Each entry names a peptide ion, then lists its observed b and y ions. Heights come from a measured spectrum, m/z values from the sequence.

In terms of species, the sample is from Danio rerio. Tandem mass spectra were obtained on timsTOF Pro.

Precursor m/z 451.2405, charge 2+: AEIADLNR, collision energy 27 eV
201.087; 3.2 b2
289.162; 3.5 y2
314.171; 11.6 b3
385.208; 7.1 b4
402.246; 41.1 y3
500.235; 5.2 b5
517.273; 24.5 y4
588.310; 100.0 y5
701.394; 46.7 y6
830.437; 5.1 y7

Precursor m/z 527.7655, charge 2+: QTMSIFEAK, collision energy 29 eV
218.150; 35.5 y2
230.114; 37.0 b2
347.193; 100.0 y3
361.154; 6.5 b3
448.186; 18.1 b4
494.261; 53.6 y4
607.345; 37.7 y5
694.377; 35.5 y6
825.417; 24.6 y7
908.418; 17.4 b8
926.465; 44.2 y8

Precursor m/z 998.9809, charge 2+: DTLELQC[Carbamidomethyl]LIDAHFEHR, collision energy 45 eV
312.178; 63.0 y2
330.166; 29.7 b3
441.220; 21.4 y3
459.209; 100.0 b4
572.293; 15.6 b5
588.289; 19.8 y4
700.351; 9.9 b6
725.348; 33.3 y5
796.385; 27.6 y6
860.382; 10.4 b7
911.412; 21.4 y7
973.466; 22.4 b8
1024.496; 5.7 y8
1137.580; 26.0 y9
1201.577; 11.5 b10
1297.611; 18.8 y10
1425.669; 13.5 y11
1556.741; 6.8 b13

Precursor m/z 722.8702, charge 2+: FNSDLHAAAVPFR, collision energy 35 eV
419.240; 100.0 y3
464.178; 33.3 b4
518.309; 83.3 y4
577.262; 61.1 b5
589.346; 98.1 y5
660.383; 92.6 y6
714.321; 27.8 b6
731.420; 75.9 y7
785.358; 64.8 b7
856.395; 48.1 b8

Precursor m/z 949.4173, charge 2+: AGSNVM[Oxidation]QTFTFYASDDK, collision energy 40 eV
262.140; 43.2 y2
330.141; 66.9 b4
377.167; 60.2 y3
429.209; 19.5 b5
464.199; 43.2 y4
535.236; 45.8 y5
576.245; 100.0 b6
698.299; 42.4 y6
704.303; 35.6 b7
805.351; 39.8 b8
845.368; 50.0 y7
946.415; 7.6 y8
952.419; 24.6 b9
1053.467; 10.2 b10
1093.484; 16.9 y9
1194.531; 16.9 y10
1322.590; 8.5 y11
1469.625; 7.6 y12
1521.668; 22.9 b14

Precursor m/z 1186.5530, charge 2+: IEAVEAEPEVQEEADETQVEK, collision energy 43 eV
243.134; 45.5 b2
276.155; 80.0 y2
314.171; 58.2 b3
375.224; 16.4 y3
413.239; 80.0 b4
503.282; 49.1 y4
542.282; 45.5 b5
604.330; 76.4 y5
613.319; 40.0 b6
733.373; 47.3 y6
742.362; 100.0 b7
848.400; 63.6 y7
1048.479; 16.4 y9
1067.526; 50.9 b10
1177.522; 16.4 y10
1630.744; 32.7 y14

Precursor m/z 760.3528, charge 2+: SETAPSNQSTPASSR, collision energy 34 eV
217.082; 62.7 b2
262.151; 67.2 y2
318.130; 67.2 b3
349.183; 44.8 y3
389.167; 59.7 b4
420.220; 13.4 y4
517.273; 100.0 y5
573.251; 58.2 b6
618.321; 55.2 y6
687.294; 70.2 b7
705.353; 61.2 y7
815.353; 55.2 b8
833.411; 37.3 y8
902.385; 46.3 b9
947.454; 71.6 y9
1131.539; 41.8 y11

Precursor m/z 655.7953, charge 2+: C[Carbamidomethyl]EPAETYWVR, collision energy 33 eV
290.081; 31.0 b2
387.133; 29.0 b3
458.170; 12.9 b4
460.267; 26.4 y3
587.213; 17.4 b5
623.330; 32.3 y4
724.378; 12.9 y5
853.420; 36.1 y6
924.457; 20.0 y7
1021.510; 100.0 y8
1150.553; 5.8 y9

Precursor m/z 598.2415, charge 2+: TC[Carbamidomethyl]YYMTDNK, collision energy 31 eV
261.156; 75.4 y2
262.086; 29.0 b2
376.183; 72.8 y3
425.149; 34.2 b3
477.230; 67.5 y4
588.212; 8.8 b4
608.271; 79.8 y5
719.253; 12.3 b5
771.334; 95.6 y6
934.398; 100.0 y7
1094.428; 28.1 y8

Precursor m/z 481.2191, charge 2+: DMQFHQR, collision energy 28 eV
175.119; 8.4 y1
247.075; 30.2 b2
303.178; 47.6 y2
375.133; 41.1 b3
440.236; 100.0 y3
522.202; 9.1 b4
587.305; 89.0 y4
659.261; 19.9 b5
715.363; 38.0 y5
787.319; 2.2 b6
846.404; 2.9 y6

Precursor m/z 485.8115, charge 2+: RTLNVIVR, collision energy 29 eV
258.156; 4.7 b2
274.187; 20.2 y2
371.240; 27.9 b3
387.271; 24.0 y3
485.283; 100.0 b4
486.340; 11.6 y4
584.352; 60.4 b5
600.383; 62.0 y5
697.436; 53.9 b6
713.467; 33.3 y6
796.504; 20.9 b7
814.515; 26.7 y7

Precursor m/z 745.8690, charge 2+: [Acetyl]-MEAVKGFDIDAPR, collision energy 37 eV
272.172; 28.9 y2
303.101; 100.0 b2
343.209; 47.2 y3
374.138; 44.2 b3
458.236; 20.8 y4
473.206; 20.8 b4
571.320; 19.3 y5
601.301; 18.3 b5
658.323; 22.3 b6
686.347; 17.3 y6
805.391; 30.0 b7
833.415; 11.2 y7
890.437; 23.4 y8
920.418; 9.6 b8
1018.532; 32.5 y9
1033.502; 4.6 b9
1117.600; 20.3 y10
1148.529; 9.1 b10

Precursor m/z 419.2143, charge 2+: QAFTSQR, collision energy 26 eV
303.178; 4.0 y2
347.171; 3.6 b3
390.210; 37.5 y3
448.219; 3.5 b4
491.257; 73.6 y4
535.251; 1.4 b5
638.326; 100.0 y5
709.363; 27.4 y6